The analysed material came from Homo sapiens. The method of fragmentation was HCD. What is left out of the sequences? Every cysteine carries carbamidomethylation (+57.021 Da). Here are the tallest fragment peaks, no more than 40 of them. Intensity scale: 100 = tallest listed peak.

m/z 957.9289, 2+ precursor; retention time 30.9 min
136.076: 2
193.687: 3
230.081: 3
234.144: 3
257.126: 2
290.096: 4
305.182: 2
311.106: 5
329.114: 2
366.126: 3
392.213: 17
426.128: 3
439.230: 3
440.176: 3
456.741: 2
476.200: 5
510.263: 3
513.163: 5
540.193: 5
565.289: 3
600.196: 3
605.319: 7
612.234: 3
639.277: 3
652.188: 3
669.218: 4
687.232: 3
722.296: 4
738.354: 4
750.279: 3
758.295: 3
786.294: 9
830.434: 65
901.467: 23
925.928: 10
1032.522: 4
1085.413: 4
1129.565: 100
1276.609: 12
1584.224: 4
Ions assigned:
Y immonium	136.076
y2	234.144
internal SSD	290.096
y3	305.182
internal YM[Oxidation]	311.106
internal SDY	366.126
y4	392.213
internal PQNV	439.230
b5	476.200
internal SDYM[Oxidation]	513.163
y11++	565.289
y6	605.319
b7-CH4SO	722.296
b7	786.294
y8	830.434
y9	901.467
precursor-CH4SO++	925.928
y10	1032.522
b10	1085.413
y11	1129.565
y12	1276.609
Peptide matches:
- VSSSDYM[Oxidation]PMAPQNVSASK (confidence 99%)
Mods: oxidation on M7
Molecular formula: C79H127N21O30S2
Calculated monoisotopic mass: 1913.8499 Da
Precursor mass error: -3.5 ppm
Bonds covered: 10 of 17